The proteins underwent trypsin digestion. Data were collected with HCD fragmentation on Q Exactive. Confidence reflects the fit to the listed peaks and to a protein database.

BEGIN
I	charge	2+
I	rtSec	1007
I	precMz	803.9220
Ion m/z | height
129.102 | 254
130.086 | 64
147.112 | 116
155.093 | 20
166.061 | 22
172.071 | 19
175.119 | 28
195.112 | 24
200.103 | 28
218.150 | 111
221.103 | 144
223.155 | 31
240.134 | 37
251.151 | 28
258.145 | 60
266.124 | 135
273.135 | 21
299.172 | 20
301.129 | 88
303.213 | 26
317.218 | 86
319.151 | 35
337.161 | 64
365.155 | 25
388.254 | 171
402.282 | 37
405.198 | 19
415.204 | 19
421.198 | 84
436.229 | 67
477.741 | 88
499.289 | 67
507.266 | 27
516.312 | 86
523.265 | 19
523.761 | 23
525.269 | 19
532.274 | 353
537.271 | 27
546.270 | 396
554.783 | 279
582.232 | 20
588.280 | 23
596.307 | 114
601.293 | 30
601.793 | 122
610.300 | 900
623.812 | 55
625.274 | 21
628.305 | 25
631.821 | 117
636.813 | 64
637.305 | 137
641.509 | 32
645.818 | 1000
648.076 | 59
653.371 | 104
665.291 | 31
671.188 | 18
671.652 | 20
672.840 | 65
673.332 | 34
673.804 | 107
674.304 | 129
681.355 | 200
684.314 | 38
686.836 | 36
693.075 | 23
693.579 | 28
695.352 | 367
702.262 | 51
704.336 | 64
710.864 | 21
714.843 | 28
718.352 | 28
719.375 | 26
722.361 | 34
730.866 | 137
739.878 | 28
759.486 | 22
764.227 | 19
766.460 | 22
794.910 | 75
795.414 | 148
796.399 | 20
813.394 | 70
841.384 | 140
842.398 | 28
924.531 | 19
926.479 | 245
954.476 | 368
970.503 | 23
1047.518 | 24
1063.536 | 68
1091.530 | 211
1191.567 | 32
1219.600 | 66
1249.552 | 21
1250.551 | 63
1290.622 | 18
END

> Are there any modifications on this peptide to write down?
Negative.

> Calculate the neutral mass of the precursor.
Using (m/z − 1.00728) × 2, the mass is 1605.829 Da.

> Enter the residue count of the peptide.
15 residues long.

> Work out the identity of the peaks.
| m/z | ion |
|---|---|
| 147.112 | y1 +K |
| 218.150 | y2 +A |
| 317.218 | y3 +V |
| 388.254 | y4 +A |
| 516.312 | y5 +Q |
| 653.371 | y6 +H |
| 766.460 | y7 +L |
| 415.204 | b4 |
| 704.336 | b7 +TTS |
| 841.384 | b8 +H |
| 421.198 | b8^2+ |
| 954.476 | b9 +L |
| 477.741 | b9^2+ |
| 1091.530 | b10 +H |
| 546.270 | b10^2+ |
| 1219.600 | b11 +Q |
| 610.300 | b11^2+ |
| 1290.622 | b12 +A |
| 645.818 | b12^2+ |
| 695.352 | b13^2+ +V |
| 730.866 | b14^2+ +A |
| 129.102 | y1-18 |
| 130.086 | y1-17 |
| 499.289 | y5-17 |
| 537.271 | b10-18^2+ |
| 601.293 | b11-18^2+ |
| 601.793 | b11-17^2+ |
| 636.813 | b12-18^2+ |
| 637.305 | b12-17^2+ |
| 686.836 | b13-17^2+ |
| 722.361 | b14-17^2+ |
| 813.394 | a8 |
| 926.479 | a9 |
| 1063.536 | a10 |
| 794.910 | precursor-18^2+ |
| 795.414 | precursor-17^2+ |
| 200.103 | internal QA |
| 223.155 | internal HL-28 |
| 251.151 | internal HL |
| 266.124 | internal HQ |
| 299.172 | internal QAV |
| 337.161 | internal HQA |
| 436.229 | internal HQAV |

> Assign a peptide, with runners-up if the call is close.
RGSNTTSHLHQAVAK, firm

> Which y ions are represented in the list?
y1, y2, y3, y4, y5, y6 and y7.